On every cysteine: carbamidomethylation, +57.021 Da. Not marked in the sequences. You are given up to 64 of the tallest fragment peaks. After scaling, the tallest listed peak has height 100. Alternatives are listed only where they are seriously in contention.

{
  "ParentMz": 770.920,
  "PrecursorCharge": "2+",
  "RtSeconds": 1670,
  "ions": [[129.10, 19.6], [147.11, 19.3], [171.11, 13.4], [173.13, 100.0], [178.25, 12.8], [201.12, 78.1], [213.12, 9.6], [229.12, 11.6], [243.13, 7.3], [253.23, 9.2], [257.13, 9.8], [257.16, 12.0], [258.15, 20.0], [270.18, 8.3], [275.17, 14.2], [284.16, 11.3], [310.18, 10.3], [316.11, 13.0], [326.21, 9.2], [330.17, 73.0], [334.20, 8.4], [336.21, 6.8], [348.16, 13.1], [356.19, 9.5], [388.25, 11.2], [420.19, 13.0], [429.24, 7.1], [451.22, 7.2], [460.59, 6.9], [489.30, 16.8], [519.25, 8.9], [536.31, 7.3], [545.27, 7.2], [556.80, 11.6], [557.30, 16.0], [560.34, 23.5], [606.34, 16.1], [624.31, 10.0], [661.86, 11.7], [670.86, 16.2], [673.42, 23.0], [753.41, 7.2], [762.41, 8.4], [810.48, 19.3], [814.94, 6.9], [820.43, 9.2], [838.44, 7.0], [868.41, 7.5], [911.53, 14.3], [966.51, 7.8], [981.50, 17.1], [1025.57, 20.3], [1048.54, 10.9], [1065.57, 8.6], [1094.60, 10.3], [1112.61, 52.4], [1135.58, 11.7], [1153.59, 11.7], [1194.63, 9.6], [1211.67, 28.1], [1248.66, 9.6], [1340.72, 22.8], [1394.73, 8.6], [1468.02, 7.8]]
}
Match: SIEVSNTHLATLQK
Confidence: 99%
Modifications: none
Monoisotopic mass: 1539.8257 Da
Bonds covered: 12 of 13
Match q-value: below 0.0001
What each peak is:
y1-H2O: 129.10
y1: 147.11
a2: 173.13
b2: 201.12
internal EV: 229.12
internal IE: 243.13
y2-H2O: 257.16
y2-NH3: 258.15
y2: 275.17
b3: 330.17
y3: 388.25
b4: 429.24
y4: 489.30
y10^2+: 556.80
y10^2+ 13C: 557.30
y5: 560.34
y11^2+: 606.34
y12-H2O^2+: 661.86
y12^2+: 670.86
y6: 673.42
precursor-NH3^2+: 762.41
y7: 810.48
b8: 868.41
y8: 911.53
b9: 981.50
y9: 1025.57
y10-H2O: 1094.60
y10: 1112.61
b11-H2O: 1135.58
b11: 1153.59
y11: 1211.67
b12-H2O: 1248.66
y12: 1340.72
b13: 1394.73

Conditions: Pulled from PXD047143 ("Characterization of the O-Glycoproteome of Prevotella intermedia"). Species sampled: Prevotella intermedia ATCC 25611 = DSM 20706. Sample conditions: strain: ATCC 25611. Digestion: trypsin. The instrument was Orbitrap Fusion Lumos.